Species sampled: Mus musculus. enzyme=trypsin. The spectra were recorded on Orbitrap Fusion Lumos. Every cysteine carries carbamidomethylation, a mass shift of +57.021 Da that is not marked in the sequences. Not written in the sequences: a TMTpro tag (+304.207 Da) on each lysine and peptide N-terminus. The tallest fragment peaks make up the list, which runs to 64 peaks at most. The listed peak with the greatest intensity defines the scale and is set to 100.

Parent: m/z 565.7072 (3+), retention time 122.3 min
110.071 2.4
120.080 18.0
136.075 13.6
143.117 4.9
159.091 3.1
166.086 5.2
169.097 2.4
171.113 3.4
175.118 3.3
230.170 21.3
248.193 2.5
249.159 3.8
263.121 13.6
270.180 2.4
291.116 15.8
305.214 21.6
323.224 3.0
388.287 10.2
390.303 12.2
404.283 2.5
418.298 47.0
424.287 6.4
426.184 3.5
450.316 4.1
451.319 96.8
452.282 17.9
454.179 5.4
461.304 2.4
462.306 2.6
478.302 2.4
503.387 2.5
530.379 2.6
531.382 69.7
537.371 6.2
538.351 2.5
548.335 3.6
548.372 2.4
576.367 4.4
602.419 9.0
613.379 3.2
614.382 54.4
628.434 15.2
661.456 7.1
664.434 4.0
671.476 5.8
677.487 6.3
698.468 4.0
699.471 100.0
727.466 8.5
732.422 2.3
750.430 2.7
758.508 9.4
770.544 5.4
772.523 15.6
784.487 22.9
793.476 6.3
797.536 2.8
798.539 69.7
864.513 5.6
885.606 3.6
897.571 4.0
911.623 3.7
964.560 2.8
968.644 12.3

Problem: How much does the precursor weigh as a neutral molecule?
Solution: 1694.100 Da, from (m/z − 1.00728) × 3.

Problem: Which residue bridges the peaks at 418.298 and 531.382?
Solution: gap=113.084; residue=leucine or isoleucine (L/I); residue mass=113.084

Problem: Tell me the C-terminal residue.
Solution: Lysine, i.e. K.

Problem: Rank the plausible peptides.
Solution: LLPAVLGLYK (confidence 99%)

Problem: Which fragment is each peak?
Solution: 699.47 [b4] | 451.32 [y1] | 798.54 [b5] | 531.38 [b2] | 614.38 [y2] | 418.30 [b1] | 784.49 [y4] | 305.21 [whole tag] | 628.43 [b3] | 136.08 [imm(Y)] | 968.64 [b7] | 390.30 [a1] | 727.47 [y3] | 671.48 [a4] | 770.54 [a5] | 143.12 [internal AV-CO] | 897.57 [y5] | 911.62 [b6] | 171.11 [internal AV] | 503.39 [a2] | 169.10 [internal PA] | 270.18 [internal VLG]

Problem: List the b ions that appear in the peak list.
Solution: b1, b2, b3, b4, b5, b6 and b7.

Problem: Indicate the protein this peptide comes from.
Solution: Maestro heat-like repeat-containing protein family member 1 (Mroh1, E0CZ22), residues 266 to 275.

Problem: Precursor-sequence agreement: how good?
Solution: Using the theoretical m/z of 565.7070, one obtains an error of +0.4 ppm.

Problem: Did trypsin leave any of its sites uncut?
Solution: Zero missed sites.